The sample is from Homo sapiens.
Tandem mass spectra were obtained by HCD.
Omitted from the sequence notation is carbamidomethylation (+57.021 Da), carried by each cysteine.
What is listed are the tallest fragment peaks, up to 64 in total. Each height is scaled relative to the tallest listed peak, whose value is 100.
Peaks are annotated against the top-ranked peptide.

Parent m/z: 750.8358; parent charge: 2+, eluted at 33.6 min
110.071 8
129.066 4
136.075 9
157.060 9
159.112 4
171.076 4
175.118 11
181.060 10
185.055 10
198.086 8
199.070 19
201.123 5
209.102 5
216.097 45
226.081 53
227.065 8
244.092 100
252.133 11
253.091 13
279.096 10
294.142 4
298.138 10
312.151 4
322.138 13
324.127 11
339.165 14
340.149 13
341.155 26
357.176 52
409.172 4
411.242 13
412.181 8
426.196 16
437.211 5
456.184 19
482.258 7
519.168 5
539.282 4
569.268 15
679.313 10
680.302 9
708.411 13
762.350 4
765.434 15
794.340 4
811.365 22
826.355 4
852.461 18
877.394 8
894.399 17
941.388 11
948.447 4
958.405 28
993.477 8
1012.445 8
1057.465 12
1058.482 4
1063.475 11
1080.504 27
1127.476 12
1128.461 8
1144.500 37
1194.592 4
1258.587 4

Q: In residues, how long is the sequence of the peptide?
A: 13 amino acid residues.

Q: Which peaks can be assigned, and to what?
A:
m/z 244.092: b2
m/z 226.081: b2-H2O
m/z 357.176: b3
m/z 216.097: a2
m/z 1144.500: y10
m/z 958.405: y8
m/z 1080.504: y10-CH4SO
m/z 341.155: y3
m/z 811.365: y7
m/z 456.184: y4
m/z 894.399: y8-CH4SO
m/z 426.196: b4-H2O
m/z 569.268: y5
m/z 339.165: b3-H2O
m/z 253.091: internal-DH
m/z 340.149: b3-NH3
m/z 1057.465: y9
m/z 1127.476: y10-NH3
m/z 324.127: y3-NH3
m/z 679.313: y6-H2O
m/z 680.302: y6-NH3
m/z 993.477: y9-CH4SO
m/z 227.065: b2-NH3
m/z 110.071: imm(H)
m/z 437.211: internal-LDHA
m/z 201.123: internal-IS
m/z 209.102: internal-HA
m/z 794.340: y7-NH3

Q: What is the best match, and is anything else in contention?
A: NEISVM[Oxidation]NQLDHAN
How sure: almost certain, 98%